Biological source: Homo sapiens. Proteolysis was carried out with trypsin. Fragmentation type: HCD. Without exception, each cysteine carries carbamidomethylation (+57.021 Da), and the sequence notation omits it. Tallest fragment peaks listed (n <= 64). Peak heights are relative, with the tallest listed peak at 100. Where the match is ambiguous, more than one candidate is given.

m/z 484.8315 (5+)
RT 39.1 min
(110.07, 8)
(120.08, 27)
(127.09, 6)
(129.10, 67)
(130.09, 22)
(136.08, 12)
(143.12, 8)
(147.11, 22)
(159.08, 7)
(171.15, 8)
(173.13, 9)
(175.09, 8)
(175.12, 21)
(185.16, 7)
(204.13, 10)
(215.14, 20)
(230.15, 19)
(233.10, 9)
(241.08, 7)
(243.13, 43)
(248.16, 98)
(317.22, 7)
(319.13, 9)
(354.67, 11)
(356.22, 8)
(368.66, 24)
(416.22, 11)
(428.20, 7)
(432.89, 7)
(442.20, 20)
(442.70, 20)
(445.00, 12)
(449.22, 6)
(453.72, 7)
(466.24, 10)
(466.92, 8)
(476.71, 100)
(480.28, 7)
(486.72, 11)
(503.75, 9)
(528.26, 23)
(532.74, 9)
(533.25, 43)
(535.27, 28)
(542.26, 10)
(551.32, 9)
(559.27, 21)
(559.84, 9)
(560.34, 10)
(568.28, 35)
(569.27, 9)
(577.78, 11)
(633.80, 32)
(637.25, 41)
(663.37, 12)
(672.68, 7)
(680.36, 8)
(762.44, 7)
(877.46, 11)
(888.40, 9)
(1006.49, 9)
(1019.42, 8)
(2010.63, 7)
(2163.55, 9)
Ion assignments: 110.07 H immonium, 120.08 F immonium, 129.10 y1-H2O, 130.09 y1-NH3, 147.11 y1, 230.15 y2-H2O, 248.16 y2, 319.13 b5++, 368.66 b6++, 416.22 y4-H2O, 442.20 b7++, 442.70 b7++ 13C, 476.71 b8-H2O++, 503.75 y9++, 533.25 b9-H2O++, 535.27 y5, 542.26 b9++, 559.27 y10-H2O++, 568.28 y10++, 569.27 b10-NH3++, 577.78 b10++, 633.80 y11++, 637.25 b5, 663.37 y6, 762.44 y7, 877.46 y8, 1006.49 y9
Rank 1: M(ox)SHQHVFSLAMEEDVKTADTK (0.99)
Chemical formula: C102H162N28O36S2 | Theoretical neutral mass: 2419.1148 Da | Explained intensity: 65% | Backbone bonds with an ion: 13 of 20 | From protein: Zinc finger protein 704 (ZNF704, Q6ZNC4) | Species: Homo sapiens